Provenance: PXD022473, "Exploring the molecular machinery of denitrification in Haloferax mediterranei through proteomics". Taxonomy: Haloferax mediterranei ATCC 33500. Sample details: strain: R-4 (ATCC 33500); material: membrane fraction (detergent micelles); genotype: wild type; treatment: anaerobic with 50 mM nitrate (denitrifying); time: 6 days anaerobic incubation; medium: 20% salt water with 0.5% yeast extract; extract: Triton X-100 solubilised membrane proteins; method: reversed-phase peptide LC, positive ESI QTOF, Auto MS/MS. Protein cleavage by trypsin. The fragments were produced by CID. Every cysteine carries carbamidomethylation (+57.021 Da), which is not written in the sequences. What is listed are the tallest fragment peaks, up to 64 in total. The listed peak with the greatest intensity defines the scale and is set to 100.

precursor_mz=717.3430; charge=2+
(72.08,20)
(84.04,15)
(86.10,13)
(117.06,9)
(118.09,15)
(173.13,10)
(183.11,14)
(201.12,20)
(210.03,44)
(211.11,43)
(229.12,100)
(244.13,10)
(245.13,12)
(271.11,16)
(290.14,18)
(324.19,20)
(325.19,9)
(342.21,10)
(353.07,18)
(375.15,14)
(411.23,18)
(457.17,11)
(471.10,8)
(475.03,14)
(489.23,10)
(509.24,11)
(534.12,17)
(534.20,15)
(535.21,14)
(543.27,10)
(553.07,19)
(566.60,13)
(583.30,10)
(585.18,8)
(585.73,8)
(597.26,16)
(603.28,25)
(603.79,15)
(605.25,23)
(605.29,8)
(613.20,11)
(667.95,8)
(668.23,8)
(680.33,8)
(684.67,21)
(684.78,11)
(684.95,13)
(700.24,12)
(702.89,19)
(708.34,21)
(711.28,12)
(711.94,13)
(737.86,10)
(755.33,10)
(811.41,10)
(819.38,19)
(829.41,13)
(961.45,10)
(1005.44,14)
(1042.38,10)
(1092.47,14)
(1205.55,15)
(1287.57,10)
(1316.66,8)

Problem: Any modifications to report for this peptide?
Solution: No.

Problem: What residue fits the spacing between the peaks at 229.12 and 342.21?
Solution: Observed difference: 113.09. Matching residue: leucine or isoleucine (L/I). Residue mass: 113.08.

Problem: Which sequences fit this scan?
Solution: EVLSGETLAEDDR - 99%

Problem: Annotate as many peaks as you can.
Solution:
mz,ion
72.08,Imm-V
86.10,Imm-L/I
201.12,a_2
211.11,b_2-H2O
229.12,b_2
290.14,y_2
324.19,b_3-H2O
342.21,b_3
375.15,internal SGET
603.28,y_11++
605.25,y_5
708.34,precursor-H2O++
811.41,b_8-H2O
819.38,y_7
829.41,b_8
1005.44,y_9
1092.47,y_10
1205.55,y_11

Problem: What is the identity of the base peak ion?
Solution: Assignment for m/z 229.12: b_2, i.e. the first 2 residues (EV), charge 1+.

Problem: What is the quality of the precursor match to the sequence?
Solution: m/z (calc) = 717.3414; error = +2.3 ppm.